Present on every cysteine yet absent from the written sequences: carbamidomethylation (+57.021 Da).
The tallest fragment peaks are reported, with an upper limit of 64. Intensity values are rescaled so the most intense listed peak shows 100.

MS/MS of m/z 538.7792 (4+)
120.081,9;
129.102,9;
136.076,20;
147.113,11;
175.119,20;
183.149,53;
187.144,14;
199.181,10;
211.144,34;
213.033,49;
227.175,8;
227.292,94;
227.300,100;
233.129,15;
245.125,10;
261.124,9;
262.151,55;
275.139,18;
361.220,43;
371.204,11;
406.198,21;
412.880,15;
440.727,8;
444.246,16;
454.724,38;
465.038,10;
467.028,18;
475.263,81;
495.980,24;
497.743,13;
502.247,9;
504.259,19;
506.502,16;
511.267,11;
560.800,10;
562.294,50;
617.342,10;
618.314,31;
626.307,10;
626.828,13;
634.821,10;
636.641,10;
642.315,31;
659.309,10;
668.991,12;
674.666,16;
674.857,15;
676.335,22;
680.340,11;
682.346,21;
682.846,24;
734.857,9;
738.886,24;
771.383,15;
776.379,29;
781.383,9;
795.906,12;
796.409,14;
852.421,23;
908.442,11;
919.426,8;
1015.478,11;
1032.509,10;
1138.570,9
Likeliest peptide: IPPYHYIHVLDQNSNVSR
Confidence: high, 99%
Alternatives: none
Elemental formula: C97H146N28O28
Precursor mass error: +0.7 ppm
Share of listed intensity explained: 45%
Bond coverage: 14 of 17
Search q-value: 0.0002
Source protein: Major vault protein (MVP, Q14764)
Protein's organism: Homo sapiens
Observed mass: 2151.088 Da
Fragment annotation: y4 (475.26); y2 (262.15); a2 (183.15); y5 (562.29); y3 (361.22); b2 (211.14); y12-NH3++ (682.85); b12++ (738.89); y6 (676.34); immonium Y (136.08); y1 (175.12); b6 (771.38); PY-CO internal (233.13); b11++ (674.86); b13++ isotope (796.41); b13++ (795.91); b8++ (511.27); y9-NH3 (1015.48); y17+++ (680.34); b9++ (560.80); y2-NH3 (245.13); b10++ (617.34); y11++ (634.82); y11-NH3++ (626.31); y9 (1032.51); y6-NH3 (659.31); PY internal (261.12); y8 (919.43)

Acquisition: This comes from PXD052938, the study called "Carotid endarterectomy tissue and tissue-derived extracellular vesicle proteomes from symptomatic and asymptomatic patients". Derived from Homo sapiens. Tissue was pulverised and extracted in RIPA buffer. EVs were isolated by collagenase digestion, size exclusion chromatography and density gradient ultracentrifugation. Digestion used the PreOmics iST kit (Lys-C/trypsin). Label-free LC-MS/MS was run on an Orbitrap Exploris 480. The enzyme used for digestion was trypsin. Fragmentation was carried out by HCD, with Orbitrap Exploris 480 as the instrument.